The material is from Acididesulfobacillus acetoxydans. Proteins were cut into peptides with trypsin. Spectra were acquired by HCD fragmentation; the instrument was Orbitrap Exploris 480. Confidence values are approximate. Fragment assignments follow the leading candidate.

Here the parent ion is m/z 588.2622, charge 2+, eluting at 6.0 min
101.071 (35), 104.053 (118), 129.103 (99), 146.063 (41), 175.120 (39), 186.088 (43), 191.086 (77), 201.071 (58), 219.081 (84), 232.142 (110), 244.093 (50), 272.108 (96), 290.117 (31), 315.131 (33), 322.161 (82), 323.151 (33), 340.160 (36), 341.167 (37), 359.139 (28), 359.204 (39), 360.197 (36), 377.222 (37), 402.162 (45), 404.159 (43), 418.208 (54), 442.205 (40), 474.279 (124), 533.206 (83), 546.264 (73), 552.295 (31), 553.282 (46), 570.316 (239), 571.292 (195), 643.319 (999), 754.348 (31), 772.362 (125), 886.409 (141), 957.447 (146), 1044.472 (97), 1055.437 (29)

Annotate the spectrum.
Imm-M at 104.053; y1 at 175.120; internal AN at 186.088; a2 at 191.086; b2-H2O at 201.071; b2 at 219.081; internal NE at 244.093; b3-H2O at 272.108; b3 at 290.117; internal ANE at 315.131; y7++ at 322.161; internal PGAGG at 340.160; internal SANE at 402.162; b4 at 404.159; y4 at 418.208; b5 at 533.206; y6 at 546.264; y7 at 643.319; y8-H2O at 754.348; y8 at 772.362; y9 at 886.409; y10 at 957.447; y11 at 1044.472

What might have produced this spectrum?
MSANEPGAGGER - confident, 99%